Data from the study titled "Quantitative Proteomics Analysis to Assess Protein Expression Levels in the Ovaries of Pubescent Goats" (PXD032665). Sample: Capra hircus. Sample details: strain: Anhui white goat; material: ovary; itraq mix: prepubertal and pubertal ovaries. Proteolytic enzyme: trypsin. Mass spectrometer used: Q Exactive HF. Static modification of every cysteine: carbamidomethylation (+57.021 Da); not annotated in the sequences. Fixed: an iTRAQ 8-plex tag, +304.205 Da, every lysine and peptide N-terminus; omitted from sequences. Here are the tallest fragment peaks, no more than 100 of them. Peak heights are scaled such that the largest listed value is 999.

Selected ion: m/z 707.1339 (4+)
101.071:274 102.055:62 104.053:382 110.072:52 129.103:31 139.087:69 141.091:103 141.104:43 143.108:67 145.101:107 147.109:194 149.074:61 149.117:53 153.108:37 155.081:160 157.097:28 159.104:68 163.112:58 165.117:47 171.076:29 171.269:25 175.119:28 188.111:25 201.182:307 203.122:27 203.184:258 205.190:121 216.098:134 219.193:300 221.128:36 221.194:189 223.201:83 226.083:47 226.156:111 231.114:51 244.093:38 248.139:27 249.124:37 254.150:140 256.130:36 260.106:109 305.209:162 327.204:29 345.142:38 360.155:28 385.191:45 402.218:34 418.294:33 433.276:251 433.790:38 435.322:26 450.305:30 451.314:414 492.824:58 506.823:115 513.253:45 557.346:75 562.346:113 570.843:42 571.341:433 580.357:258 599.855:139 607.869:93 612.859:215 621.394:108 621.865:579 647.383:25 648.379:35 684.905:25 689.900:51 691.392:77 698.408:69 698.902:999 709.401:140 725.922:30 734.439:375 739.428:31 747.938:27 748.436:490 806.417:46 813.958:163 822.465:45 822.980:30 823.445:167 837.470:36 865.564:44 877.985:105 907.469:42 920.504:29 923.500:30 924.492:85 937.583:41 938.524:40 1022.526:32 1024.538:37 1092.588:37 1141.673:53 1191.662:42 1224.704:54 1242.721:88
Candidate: QKFETPGVMQFTNEEK 99%
Formula: C105[13C]21H201N30[15N]3O37S
Monoisotopic mass: 2824.5197 Da
Precursor mass error: -4.7 ppm
Matched intensity: 62%
Cleavages seen: 14 of 15
Protein: 2-oxoglutarate dehydrogenase complex component E1 (OGDH, A0A8C2QS35)
Location: 274-289
Protein's organism: Capra hircus
Precursor neutral mass: 2824.506 Da
Peaks accounted for: 101.071 immonium Q | 102.055 immonium E | 104.053 immonium M | 129.103 int(GV-CO) | 155.081 int(PG) | 157.097 int(GV) | 203.122 int(VM-CO) | 216.098 int(TN) | 221.128 int(FT-CO) | 226.083 int(NE-H2O) | 231.114 int(VM) | 244.093 int(NE) | 249.124 int(FT) | 254.150 int(PGV) | 256.130 int(TPG) | 260.106 int(MQ) | 305.209 cleaved tag | 345.142 int(TNE) | 385.191 int(PGVM) | 433.276 b1 | 451.314 y1 | 506.823 b3^2 | 562.346 y2-H2O | 571.341 b4^2 | 580.357 y2 | 612.859 b5-H2O^2 | 621.865 b5^2 | 689.900 b7-H2O^2 | 691.392 y3-H2O | 698.902 b7^2 | 709.401 y3 | 739.428 b8-H2O^2 | 748.436 b8^2 | 806.417 y4-NH3 | 813.958 b9^2 | 823.445 y4 | 865.564 b2 | 877.985 b10^2 | 907.469 y5-NH3 | 924.492 y5 | 1141.673 b4 | 1224.704 b5-H2O | 1242.721 b5